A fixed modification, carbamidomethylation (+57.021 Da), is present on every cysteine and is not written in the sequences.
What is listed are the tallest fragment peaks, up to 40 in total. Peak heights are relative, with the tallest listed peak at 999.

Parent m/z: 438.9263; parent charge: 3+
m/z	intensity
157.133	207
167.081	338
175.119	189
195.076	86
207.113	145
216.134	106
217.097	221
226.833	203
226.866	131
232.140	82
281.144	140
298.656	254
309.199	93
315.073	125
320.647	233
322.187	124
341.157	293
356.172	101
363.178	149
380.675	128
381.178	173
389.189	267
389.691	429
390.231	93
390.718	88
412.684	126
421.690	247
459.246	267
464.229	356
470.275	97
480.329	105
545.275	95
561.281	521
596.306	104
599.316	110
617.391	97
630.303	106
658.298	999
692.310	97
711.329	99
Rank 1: RPLLHVETPPR [fairly high, 90%]
Modifications: none; Formula: C59H99N19O15; Intensity explained: 9%; Species: Escherichia coli
Assignments: 175.119 y1 | 309.199 b5^2 | 470.275 y4 | 480.329 b4 | 599.316 y5 | 617.391 b5

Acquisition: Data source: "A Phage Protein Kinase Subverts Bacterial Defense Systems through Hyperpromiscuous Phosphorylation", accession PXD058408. Sampled organism(s): Escherichia coli. The sample: material: cells. Digested with trypsin. Fragmentation by HCD.